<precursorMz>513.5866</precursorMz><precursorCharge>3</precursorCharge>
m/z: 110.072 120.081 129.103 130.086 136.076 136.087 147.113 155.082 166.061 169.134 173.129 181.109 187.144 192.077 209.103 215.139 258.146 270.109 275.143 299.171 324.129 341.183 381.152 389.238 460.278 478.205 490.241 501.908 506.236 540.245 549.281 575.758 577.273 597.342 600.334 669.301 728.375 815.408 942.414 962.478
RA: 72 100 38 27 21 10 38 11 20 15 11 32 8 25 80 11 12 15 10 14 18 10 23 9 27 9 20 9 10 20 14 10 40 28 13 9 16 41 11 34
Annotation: 110.072: Imm-H; 120.081: Imm-F; 129.103: y1-H2O; 130.086: y1-NH3; 147.113: y1; 155.082: int(GP); 181.109: a2; 209.103: b2; 258.146: y2-H2O; 270.109: int(DGP); 299.171: y5^2; 324.129: b3; 381.152: b4; 389.238: y3; 460.278: y4; 478.205: b5; 540.245: b10^2; 549.281: a6; 575.758: b11^2; 577.273: b6; 597.342: y5; 728.375: y6; 815.408: y7; 942.414: b9; 962.478: y8
Proposed sequence: AHDGPVFSMHALEK [0.99]
Modifications: none
Formula: C68H103N19O20S
Monoisotopic mass: 1537.7347 Da
Mass error: +2.1 ppm
Matched intensity: 79%
Protein: Echinoderm microtubule-associated protein-like 5 (Eml5, Q8BQM8)
Location: 901-914
Residues the ladder does not order: A1-H2, L12-E13

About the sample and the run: Source organism: Mus musculus. The sample: material: brain. The digesting enzyme was trypsin. Data acquired on Q Exactive.